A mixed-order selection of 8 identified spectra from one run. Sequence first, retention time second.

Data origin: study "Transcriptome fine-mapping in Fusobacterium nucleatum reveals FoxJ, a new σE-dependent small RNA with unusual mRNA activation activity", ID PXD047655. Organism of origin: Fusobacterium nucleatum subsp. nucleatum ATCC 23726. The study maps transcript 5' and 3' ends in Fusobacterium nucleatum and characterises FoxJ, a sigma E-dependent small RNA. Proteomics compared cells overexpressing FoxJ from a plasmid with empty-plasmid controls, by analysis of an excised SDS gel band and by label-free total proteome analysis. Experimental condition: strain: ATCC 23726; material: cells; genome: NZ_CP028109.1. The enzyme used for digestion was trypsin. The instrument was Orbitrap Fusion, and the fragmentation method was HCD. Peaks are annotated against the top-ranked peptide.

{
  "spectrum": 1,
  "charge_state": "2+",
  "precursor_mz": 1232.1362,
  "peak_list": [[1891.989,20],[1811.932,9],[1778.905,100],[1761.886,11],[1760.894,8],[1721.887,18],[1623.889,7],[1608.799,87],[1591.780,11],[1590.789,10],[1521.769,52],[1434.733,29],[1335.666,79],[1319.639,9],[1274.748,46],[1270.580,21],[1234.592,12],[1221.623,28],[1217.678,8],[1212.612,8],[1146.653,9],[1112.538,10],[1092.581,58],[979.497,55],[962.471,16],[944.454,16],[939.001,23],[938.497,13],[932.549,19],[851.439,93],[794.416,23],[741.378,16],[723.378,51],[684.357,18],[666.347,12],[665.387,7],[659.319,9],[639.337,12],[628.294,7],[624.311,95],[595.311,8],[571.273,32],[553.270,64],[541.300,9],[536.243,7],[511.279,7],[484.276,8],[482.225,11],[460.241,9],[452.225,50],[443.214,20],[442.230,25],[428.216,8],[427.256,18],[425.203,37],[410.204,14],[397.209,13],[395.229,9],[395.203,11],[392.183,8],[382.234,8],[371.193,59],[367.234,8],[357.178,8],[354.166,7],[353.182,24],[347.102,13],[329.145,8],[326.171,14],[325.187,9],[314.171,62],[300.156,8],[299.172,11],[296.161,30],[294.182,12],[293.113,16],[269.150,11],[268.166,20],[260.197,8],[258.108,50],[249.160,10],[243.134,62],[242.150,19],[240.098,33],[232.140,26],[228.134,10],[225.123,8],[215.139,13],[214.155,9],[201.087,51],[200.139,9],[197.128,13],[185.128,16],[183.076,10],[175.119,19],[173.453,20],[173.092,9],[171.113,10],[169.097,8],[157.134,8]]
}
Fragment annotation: 175.119 is y1 +R; 232.140 is y2 +G; 395.203 is y3 +Y; 452.225 is y4 +G; 553.270 is y5 +T; 624.311 is y6 +A; 723.378 is y7 +V; 794.416 is y8 +A; 851.439 is y9 +G; 979.497 is y10 +Q; 1092.581 is y11 +L; 1221.623 is y12 +E; 1335.666 is y13 +N; 1434.733 is y14 +V; 1521.769 is y15 +S; 1608.799 is y16 +S; 1721.887 is y17 +L; 1778.905 is y18 +G; 1891.989 is y19 +I; 201.087 is b2 +EA; 314.171 is b3 +L; 443.214 is b4 +E; 571.273 is b5 +Q; 684.357 is b6 +I; 741.378 is b7 +G; 536.243 is y5-NH3; 962.471 is y10-NH3; 1590.789 is y16-H2O; 1591.780 is y16-NH3; 1760.894 is y18-H2O; 1761.886 is y18-NH3; 183.076 is b2-H2O; 296.161 is b3-H2O; 425.203 is b4-H2O; 666.347 is b6-H2O; 173.092 is a2; 157.134 is AL-CO internal; 171.113 is IG internal; 185.128 is AL internal; 214.155 is QI-CO internal; 215.139 is LE-CO internal; 225.123 is LE-H2O internal; 228.134 is GAV internal; 240.098 is EQ-H2O internal; 242.150 is QI internal; 243.134 is LE internal; 258.108 is EQ internal; 299.172 is QIG internal; 353.182 is LEQ-H2O internal; 357.178 is NEL internal; 371.193 is LEQ internal; 428.216 is EQIG internal; 442.230 is ALEQ internal; 484.276 is LEQI internal
Assignment: EALEQIGLSSVNELQGAVATGYGR picked at isotope +1
Match probability: 90%
Could also be: n/a
RT: 110.2 min

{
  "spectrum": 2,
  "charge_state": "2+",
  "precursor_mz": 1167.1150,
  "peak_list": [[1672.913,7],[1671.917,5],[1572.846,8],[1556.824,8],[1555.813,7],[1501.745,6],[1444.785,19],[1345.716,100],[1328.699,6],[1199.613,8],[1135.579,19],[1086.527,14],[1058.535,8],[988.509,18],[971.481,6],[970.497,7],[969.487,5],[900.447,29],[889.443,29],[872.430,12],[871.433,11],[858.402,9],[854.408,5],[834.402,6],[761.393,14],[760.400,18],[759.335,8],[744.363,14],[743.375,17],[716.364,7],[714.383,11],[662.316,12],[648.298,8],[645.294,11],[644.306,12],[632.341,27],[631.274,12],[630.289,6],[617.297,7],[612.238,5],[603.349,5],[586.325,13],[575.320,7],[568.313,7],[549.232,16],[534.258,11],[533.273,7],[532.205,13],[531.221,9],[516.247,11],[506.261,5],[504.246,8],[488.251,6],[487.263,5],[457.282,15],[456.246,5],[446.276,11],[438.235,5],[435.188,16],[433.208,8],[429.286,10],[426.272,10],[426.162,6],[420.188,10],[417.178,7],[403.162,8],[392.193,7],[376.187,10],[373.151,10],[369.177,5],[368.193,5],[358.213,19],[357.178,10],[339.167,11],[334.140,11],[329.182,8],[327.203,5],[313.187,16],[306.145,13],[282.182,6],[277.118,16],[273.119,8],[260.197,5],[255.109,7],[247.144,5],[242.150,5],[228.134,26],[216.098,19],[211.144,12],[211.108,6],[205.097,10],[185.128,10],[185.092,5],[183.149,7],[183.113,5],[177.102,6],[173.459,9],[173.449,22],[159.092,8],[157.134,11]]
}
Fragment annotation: 260.197 is y2 +IK; 446.276 is y3 +W; 575.320 is y4 +E; 632.341 is y5 +G; 760.400 is y6 +Q; 1135.579 is y9 +FVE; 1572.846 is y13; 1671.917 is y14 +V; 228.134 is b2 +IN; 329.182 is b3 +T; 533.273 is b5 +GF; 662.316 is b6 +E; 889.443 is b8 +VQ; 988.509 is b9 +V; 1345.716 is b12 +PLF; 1444.785 is b13 +V; 714.383 is y12-NH3²⁺; 211.108 is b2-NH3; 368.193 is b4-H2O; 369.177 is b4-NH3; 516.247 is b5-NH3; 644.306 is b6-H2O; 645.294 is b6-NH3; 743.375 is b7-H2O; 744.363 is b7-NH3; 871.433 is b8-H2O; 970.497 is b9-H2O; 971.481 is b9-NH3; 1328.699 is b12-NH3; 1555.813 is b14-H2O; 177.102 is GF-CO internal; 183.149 is PL-CO internal; 205.097 is GF internal; 211.144 is PL internal; 216.098 is NT internal; 247.144 is FV internal; 255.109 is NTG-H2O internal; 273.119 is NTG internal; 277.118 is FE internal; 306.145 is TGF internal; 327.203 is VQV internal; 334.140 is GFE internal; 339.167 is EVQ-H2O internal; 357.178 is EVQ internal; 358.213 is PLF internal; 373.151 is GEW internal; 376.187 is FEV internal; 420.188 is NTGF internal; 433.208 is GFEV internal; 435.188 is TGFE internal; 456.246 is EVQV internal; 457.282 is VPLF internal; 504.246 is FEVQ internal; 586.325 is PLFVE internal; 159.092 is immonium W; 1556.824 is b14-H2O iso1; 1672.913 is y14 iso1
Assignment: INTGFEVQVPLFVEQGEWIK
Match probability: 99%
Could also be: n/a
RT: 127.4 min

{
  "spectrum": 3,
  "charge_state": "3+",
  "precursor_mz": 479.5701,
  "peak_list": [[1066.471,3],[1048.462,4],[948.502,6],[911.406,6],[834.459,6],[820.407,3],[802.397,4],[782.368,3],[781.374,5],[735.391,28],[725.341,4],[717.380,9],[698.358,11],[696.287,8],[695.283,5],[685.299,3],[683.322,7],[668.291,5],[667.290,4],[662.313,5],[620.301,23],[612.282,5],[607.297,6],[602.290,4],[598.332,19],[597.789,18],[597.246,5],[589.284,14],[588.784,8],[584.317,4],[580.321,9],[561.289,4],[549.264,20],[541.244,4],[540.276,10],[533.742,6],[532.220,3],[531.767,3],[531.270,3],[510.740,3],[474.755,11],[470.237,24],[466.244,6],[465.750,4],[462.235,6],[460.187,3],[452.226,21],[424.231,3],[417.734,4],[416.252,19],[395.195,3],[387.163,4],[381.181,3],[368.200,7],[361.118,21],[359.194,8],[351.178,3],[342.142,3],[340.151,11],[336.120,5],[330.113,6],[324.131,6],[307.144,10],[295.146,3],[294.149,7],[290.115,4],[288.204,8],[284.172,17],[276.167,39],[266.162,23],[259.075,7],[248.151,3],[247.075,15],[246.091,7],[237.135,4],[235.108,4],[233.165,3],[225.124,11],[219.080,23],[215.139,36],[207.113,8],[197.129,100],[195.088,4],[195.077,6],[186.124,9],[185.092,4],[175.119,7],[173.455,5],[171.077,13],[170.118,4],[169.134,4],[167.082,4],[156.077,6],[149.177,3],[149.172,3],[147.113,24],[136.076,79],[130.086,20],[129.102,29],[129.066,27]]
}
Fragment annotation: 147.113 is y1 +K; 284.172 is y2 +H; 207.113 is y3²⁺ +E; 470.237 is y4 +G; 598.332 is y5 +K; 735.391 is y6 +H; 368.200 is y6²⁺; 834.459 is y7 +V; 417.734 is y7²⁺; 948.502 is y8 +N; 474.755 is y8²⁺; 540.276 is y9²⁺ +M; 597.789 is y10²⁺ +D; 129.102 is y1-H2O; 130.086 is y1-NH3; 266.162 is y2-H2O; 452.226 is y4-H2O; 580.321 is y5-H2O; 717.380 is y6-H2O; 359.194 is y6-H2O²⁺; 465.750 is y8-H2O²⁺; 466.244 is y8-NH3²⁺; 531.270 is y9-H2O²⁺; 531.767 is y9-NH3²⁺; 588.784 is y10-H2O²⁺; 225.124 is b2-H2O; 340.151 is b3-H2O; 215.139 is a2; 324.131 is GEH internal; 351.178 is NVH internal; 361.118 is DMN internal; 460.187 is DMNV internal
Assignment: EIDMNVHKGEHK
Match probability: 99%
Could also be: n/a
RT: 29.7 min

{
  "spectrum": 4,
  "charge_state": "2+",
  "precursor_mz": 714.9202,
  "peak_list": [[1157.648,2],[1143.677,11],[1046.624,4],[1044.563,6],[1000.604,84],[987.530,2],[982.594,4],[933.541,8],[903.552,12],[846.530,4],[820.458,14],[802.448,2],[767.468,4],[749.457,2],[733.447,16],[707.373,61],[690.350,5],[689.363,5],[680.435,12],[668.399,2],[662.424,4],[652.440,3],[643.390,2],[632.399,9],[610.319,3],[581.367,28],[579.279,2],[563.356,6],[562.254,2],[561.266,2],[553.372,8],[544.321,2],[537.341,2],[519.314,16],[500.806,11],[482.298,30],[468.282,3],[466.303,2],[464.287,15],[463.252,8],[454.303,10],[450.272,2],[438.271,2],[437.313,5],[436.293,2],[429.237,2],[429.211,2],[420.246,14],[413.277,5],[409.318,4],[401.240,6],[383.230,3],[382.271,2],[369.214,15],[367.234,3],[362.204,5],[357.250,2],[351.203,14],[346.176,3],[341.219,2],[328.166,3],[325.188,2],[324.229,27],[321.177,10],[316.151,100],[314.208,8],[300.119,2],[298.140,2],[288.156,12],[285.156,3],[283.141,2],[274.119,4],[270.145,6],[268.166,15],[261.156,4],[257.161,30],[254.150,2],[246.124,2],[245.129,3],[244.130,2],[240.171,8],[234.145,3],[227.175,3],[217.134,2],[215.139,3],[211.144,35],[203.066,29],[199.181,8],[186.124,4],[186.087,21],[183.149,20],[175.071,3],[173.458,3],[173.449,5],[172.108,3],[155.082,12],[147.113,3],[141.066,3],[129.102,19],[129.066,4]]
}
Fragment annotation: 147.113 is y1 +K; 234.145 is y2 +S; 321.177 is y3 +S; 420.246 is y4 +V; 519.314 is y5 +V; 632.399 is y6 +L; 733.447 is y7 +T; 846.530 is y8 +I; 903.552 is y9 +G; 1000.604 is y10 +P; 500.806 is y10²⁺; 203.066 is b2 +SD; 316.151 is b3 +L; 429.237 is b4 +I; 129.102 is y1-H2O; 982.594 is y10-H2O; 298.140 is b3-H2O; 175.071 is a2; 288.156 is a3; 401.240 is a4; 268.166 is IPG internal; 314.208 is TLV internal; 324.229 is LIP internal; 369.214 is PGIT internal; 413.277 is TLVV internal; 482.298 is PGITL internal; 581.367 is PGITLV internal
Assignment: SDLIPGITLVVSSK
Match probability: 99%
Could also be: n/a
Probably co-isolated: AGGVPLIIPFTTNK (2+, m/z 714.42): 129.066 is b2; 186.087 is b3; 261.156 is y2; 285.156 is b4; 362.204 is y3; 463.252 is y4; 610.319 is y5; 707.373 is y6; 820.458 is y7; 933.541 is y8; 1046.624 is y9; 1143.677 is y10
RT: 107.8 min

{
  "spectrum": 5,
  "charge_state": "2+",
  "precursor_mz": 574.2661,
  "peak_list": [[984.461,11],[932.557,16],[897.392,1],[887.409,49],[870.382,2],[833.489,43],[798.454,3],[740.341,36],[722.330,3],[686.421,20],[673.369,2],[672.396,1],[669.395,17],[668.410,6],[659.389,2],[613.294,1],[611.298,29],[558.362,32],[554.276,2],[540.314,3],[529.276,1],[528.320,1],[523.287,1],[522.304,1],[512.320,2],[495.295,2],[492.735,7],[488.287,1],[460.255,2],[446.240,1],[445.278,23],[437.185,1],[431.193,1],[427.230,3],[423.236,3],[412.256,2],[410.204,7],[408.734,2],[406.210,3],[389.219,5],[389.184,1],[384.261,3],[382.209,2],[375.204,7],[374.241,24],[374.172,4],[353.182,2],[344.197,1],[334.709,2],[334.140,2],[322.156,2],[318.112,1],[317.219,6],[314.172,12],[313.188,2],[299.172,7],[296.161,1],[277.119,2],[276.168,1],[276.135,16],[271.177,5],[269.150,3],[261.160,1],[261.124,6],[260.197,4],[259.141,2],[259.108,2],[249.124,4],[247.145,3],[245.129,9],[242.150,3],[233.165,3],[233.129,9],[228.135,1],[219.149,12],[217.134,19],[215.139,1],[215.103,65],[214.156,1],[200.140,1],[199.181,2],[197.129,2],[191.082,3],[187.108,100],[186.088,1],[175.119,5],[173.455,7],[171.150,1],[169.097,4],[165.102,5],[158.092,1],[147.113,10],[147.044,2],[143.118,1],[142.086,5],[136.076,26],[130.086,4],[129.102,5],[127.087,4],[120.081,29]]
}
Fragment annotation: 175.119 is y1 +R; 276.168 is y2 +T; 423.236 is y3 +F; 554.276 is y4 +M; 611.298 is y5 +G; 740.341 is y6 +E; 887.409 is y7 +F; 984.461 is y8 +P; 492.735 is y8²⁺; 261.124 is b2 +YP; 158.092 is y1-NH3; 259.141 is y2-NH3; 406.210 is y3-NH3; 722.330 is y6-H2O; 870.382 is y7-NH3; 233.129 is a2; 318.112 is EGM internal; 334.140 is FEG internal; 374.172 is PFE internal; 431.193 is PFEG internal; 437.185 is GMFT internal; 120.081 is immonium F; 136.076 is immonium Y
Assignment: YPFEGMFTR
Match probability: 99%
Could also be: n/a
RT: 96.9 min

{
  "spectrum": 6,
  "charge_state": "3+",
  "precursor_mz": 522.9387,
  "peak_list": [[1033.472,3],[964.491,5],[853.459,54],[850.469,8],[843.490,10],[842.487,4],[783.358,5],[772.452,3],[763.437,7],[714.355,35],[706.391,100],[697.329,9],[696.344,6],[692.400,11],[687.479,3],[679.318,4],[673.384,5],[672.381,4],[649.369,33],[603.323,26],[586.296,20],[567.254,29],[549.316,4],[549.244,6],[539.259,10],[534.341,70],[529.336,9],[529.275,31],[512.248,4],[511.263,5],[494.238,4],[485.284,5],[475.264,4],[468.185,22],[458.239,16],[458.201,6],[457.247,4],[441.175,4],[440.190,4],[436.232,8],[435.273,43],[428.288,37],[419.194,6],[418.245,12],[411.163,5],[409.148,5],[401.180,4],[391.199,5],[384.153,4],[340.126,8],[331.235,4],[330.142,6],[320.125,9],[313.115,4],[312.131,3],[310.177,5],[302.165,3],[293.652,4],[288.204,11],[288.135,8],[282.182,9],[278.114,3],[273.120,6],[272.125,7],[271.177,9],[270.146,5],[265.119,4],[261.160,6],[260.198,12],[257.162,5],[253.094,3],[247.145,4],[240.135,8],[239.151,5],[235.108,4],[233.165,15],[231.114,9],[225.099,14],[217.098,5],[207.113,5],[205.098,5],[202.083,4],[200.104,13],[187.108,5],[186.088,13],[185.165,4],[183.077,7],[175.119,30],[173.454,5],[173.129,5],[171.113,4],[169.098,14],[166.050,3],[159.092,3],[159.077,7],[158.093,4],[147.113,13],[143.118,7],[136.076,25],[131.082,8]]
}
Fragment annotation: 175.119 is y1 +R; 288.204 is y2 +I; 435.273 is y3 +F; 534.341 is y4 +V; 649.369 is y5 +D; 706.391 is y6 +G; 853.459 is y7 +F; 257.162 is b2 +KQ; 458.239 is b5 +SGG; 529.275 is b6 +A; 586.296 is b7 +G; 293.652 is b7²⁺; 714.355 is b8 +Q; 1033.472 is b11 +FGD; 158.093 is y1-NH3; 271.177 is y2-NH3; 418.245 is y3-NH3; 964.491 is y8-NH3; 239.151 is b2-H2O; 240.135 is b2-NH3; 511.263 is b6-H2O; 512.248 is b6-NH3; 696.344 is b8-H2O; 697.329 is b8-NH3; 186.088 is GQ internal; 202.083 is SGG internal; 205.098 is FG internal; 233.165 is FI-CO internal; 247.145 is VF internal; 261.160 is FI internal; 272.125 is GDV internal; 273.120 is QSG internal; 320.125 is FGD internal; 330.142 is QSGG internal; 419.194 is FGDV internal
Assignment: KQSGGAGQFGDVFIR
Match probability: 99%
Could also be: n/a
RT: 75.8 min

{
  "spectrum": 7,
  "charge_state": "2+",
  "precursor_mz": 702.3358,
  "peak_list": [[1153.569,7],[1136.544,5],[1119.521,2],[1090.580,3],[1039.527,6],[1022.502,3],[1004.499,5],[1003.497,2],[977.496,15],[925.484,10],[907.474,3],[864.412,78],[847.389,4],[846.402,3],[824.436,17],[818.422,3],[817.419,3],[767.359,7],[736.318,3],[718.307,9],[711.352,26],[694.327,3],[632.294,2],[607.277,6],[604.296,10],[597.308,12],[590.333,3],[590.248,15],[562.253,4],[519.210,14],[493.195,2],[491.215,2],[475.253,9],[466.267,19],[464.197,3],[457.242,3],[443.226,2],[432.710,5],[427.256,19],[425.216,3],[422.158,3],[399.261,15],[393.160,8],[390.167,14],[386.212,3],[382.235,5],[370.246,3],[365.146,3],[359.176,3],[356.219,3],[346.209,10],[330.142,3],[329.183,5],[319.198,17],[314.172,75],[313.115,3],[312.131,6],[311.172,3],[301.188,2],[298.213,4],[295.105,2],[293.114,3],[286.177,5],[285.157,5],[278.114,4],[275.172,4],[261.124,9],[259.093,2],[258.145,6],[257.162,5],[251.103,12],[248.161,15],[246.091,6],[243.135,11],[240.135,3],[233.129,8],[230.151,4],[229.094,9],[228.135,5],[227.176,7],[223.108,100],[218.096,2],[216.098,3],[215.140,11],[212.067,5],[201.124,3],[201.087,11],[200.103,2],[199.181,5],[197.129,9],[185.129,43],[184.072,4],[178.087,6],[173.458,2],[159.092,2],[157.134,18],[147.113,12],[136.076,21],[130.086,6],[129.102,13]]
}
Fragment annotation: 147.113 is y1 +K; 248.161 is y2 +T; 319.198 is y3 +A; 466.267 is y4 +F; 597.308 is y5 +M; 711.352 is y6 +N; 824.436 is y7 +I; 925.484 is y8 +T; 1039.527 is y9 +N; 1153.569 is y10 +N; 251.103 is b2 +SY; 365.146 is b3 +N; 129.102 is y1-H2O; 130.086 is y1-NH3; 230.151 is y2-H2O; 301.188 is y3-H2O; 694.327 is y6-NH3; 907.474 is y8-H2O; 1022.502 is y9-NH3; 1136.544 is y10-NH3; 223.108 is a2; 311.172 is NTI-H2O internal; 312.131 is NNT-H2O internal; 329.183 is NTI internal; 330.142 is NNT internal; 359.176 is INM internal; 393.160 is NMF internal; 443.226 is NNTI internal; 464.197 is NMFA internal; 136.076 is immonium Y
Assignment: SYNNTINMFATK
Match probability: 99%
Could also be: n/a
Probably co-isolated: LAEIIPYEEAQK (2+, m/z 702.38): 185.129 is b2; 275.172 is y2; 314.172 is b3; 346.209 is y3; 427.256 is b4; 475.253 is y4; 604.296 is y5; 767.359 is y6; 864.412 is y7; 977.496 is y8; 1090.580 is y9
RT: 77.2 min

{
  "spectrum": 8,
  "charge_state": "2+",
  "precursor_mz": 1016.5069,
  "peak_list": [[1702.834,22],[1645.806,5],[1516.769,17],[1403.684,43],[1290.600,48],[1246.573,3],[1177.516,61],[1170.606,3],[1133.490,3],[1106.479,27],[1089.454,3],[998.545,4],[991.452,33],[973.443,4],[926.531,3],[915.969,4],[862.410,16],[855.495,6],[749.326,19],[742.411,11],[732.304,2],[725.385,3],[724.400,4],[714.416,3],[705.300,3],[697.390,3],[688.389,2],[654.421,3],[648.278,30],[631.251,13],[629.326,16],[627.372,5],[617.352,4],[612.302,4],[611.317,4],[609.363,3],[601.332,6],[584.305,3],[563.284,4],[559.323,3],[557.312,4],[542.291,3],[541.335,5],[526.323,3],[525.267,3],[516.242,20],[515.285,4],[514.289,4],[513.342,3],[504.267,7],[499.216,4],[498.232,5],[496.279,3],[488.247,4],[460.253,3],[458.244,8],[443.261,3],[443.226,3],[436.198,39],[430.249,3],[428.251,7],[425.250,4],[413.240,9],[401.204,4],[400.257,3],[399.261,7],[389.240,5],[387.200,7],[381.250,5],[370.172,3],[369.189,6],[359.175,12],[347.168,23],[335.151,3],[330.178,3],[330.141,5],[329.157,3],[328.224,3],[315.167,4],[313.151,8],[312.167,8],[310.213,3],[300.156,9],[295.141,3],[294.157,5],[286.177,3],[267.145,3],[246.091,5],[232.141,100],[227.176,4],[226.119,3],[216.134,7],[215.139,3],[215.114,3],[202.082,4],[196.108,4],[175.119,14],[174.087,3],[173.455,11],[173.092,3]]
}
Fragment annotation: 175.119 is y1 +R; 335.151 is y2 +C[Carbamidomethyl]; 436.198 is y3 +T; 648.278 is y5 +PD; 749.326 is y6 +T; 862.410 is y7 +I; 991.452 is y8 +E; 1106.479 is y9 +D; 1177.516 is y10 +A; 1290.600 is y11 +L; 1403.684 is y12 +L; 1516.769 is y13 +I; 1645.806 is y14 +E; 1702.834 is y15 +G; 915.969 is y16²⁺ +K; 202.082 is b2 +NS; 330.178 is b3 +K; 387.200 is b4 +G; 516.242 is b5 +E; 629.326 is b6 +I; 742.411 is b7 +L; 855.495 is b8 +L; 926.531 is b9 +A; 1170.606 is b11 +DE; 631.251 is y5-NH3; 732.304 is y6-NH3; 973.443 is y8-H2O; 1089.454 is y9-NH3; 312.167 is b3-H2O; 313.151 is b3-NH3; 369.189 is b4-H2O; 370.172 is b4-NH3; 498.232 is b5-H2O; 499.216 is b5-NH3; 611.317 is b6-H2O; 612.302 is b6-NH3; 724.400 is b7-H2O; 725.385 is b7-NH3; 174.087 is a2; 488.247 is a5; 601.332 is a6; 714.416 is a7; 215.139 is IT internal; 216.134 is SK internal; 227.176 is IL internal; 300.156 is GEI internal; 315.167 is KGE internal; 413.240 is GEIL internal; 428.251 is KGEI internal
Assignment: NSKGEILLADEITPDTC[Carbamidomethyl]R
Match probability: 99%
Could also be: n/a
RT: 79.2 min